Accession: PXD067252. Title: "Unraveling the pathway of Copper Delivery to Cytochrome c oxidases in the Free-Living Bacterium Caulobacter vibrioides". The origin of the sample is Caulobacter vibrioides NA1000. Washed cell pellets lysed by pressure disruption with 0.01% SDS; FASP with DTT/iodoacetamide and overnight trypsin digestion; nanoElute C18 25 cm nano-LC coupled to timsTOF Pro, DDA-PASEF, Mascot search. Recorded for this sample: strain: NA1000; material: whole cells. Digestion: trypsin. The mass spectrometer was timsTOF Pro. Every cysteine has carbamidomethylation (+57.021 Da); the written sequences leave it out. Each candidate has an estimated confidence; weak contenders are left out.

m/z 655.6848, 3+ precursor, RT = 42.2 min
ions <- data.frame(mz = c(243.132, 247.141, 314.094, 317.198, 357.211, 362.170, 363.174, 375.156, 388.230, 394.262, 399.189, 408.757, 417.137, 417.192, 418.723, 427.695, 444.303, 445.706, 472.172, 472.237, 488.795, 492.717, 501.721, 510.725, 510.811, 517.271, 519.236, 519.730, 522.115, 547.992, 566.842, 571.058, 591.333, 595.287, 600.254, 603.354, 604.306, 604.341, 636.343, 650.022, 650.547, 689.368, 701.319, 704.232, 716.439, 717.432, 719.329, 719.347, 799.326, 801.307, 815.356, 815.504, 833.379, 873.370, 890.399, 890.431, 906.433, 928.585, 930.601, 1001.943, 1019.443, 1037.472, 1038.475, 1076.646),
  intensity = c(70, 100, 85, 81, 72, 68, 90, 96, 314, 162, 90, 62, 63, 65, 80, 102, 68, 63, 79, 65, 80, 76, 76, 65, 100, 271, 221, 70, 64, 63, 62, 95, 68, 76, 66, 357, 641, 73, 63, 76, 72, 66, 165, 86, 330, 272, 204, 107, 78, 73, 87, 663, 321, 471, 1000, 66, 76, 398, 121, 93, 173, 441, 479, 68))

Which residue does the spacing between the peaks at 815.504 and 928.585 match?
They sit 113.081 apart, and that matches leucine or isoleucine (L/I) (residue mass 113.084).

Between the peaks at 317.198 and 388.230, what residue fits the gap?
Gap of 71.032 observed, consistent with residue mass 71.037 for alanine (A).

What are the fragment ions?
| m/z | ion |
|---|---|
| 317.198 | y(3) |
| 357.211 | int. LKD |
| 362.170 | int. DFV |
| 388.230 | y(4) |
| 417.192 | y(8)(2+) |
| 445.706 | y(9)(2+) |
| 510.725 | y(10)-NH3(2+) |
| 517.271 | y(5) |
| 519.236 | y(10)(2+) |
| 566.842 | b(10)(2+) |
| 604.306 | y(6) |
| 650.022 | precursor-NH3(3+) |
| 701.319 | y(7)-H2O |
| 716.439 | b(6) |
| 719.329 | y(7) |
| 815.356 | y(8)-H2O |
| 815.504 | b(7) |
| 833.379 | y(8) |
| 873.370 | y(9)-NH3 |
| 890.399 | y(9) |
| 928.585 | b(8) |
| 1019.443 | y(10)-H2O |
| 1037.472 | y(10) |
| 1038.475 | y(10) 13C |

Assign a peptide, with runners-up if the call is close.
LVLKDFVIFGNDSEAAAR
Match probability: 99%
Other possibilities: n/a

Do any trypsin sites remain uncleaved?
After K4; 1 in total.